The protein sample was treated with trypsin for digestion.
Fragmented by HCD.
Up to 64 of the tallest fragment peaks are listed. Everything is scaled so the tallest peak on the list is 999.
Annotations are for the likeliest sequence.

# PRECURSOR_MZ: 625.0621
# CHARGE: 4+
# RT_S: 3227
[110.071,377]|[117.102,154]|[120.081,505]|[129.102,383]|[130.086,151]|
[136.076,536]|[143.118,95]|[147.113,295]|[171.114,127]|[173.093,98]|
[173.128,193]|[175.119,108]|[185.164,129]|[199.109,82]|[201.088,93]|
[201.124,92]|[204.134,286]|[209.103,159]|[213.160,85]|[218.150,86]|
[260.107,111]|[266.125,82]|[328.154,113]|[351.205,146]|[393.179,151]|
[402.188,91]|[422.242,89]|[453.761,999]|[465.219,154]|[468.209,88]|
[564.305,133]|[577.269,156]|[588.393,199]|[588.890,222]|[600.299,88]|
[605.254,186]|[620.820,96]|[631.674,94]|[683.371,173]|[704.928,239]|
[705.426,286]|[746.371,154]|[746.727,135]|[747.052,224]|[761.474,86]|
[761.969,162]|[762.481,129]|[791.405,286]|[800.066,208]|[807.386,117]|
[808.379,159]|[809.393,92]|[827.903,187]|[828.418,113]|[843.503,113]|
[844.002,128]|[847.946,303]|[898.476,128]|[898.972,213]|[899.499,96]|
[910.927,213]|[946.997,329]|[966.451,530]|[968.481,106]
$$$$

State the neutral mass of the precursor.
Taking the proton mass 1.00728 off the m/z and then multiplying by 4 gives 2496.219 Da.

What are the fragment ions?
* 147.113 = y(1)
* 204.134 = y(2)
* 351.205 = y(3)
* 422.242 = y(4)
* 564.305 = y(6)
* 683.371 = y(13) 2+
* 791.405 = y(15) 2+
* 847.946 = y(16) 2+
* 898.476 = y(17) 2+
* 946.997 = y(18) 2+
* 631.674 = y(18) 3+
* 746.727 = y(21) 3+
* 800.066 = y(22) 3+
* 600.299 = y(22) 4+
* 260.107 = b(2)
* 468.209 = b(4)
* 605.254 = b(5)
* 402.188 = b(7) 2+
* 910.927 = b(16) 2+
* 129.102 = y(1)-H2O
* 130.086 = y(1)-NH3
* 393.179 = b(7)-H2O 2+
* 809.393 = b(14)-H2O 2+
* 577.269 = a(5)
* 620.820 = precursor-NH3 4+
* 110.071 = H immonium
* 120.081 = F immonium
* 898.972 = y(17) 2+ isotope

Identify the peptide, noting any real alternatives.
- VC(cam)HAHPTLSEAFREANLAAAFGK (0.99)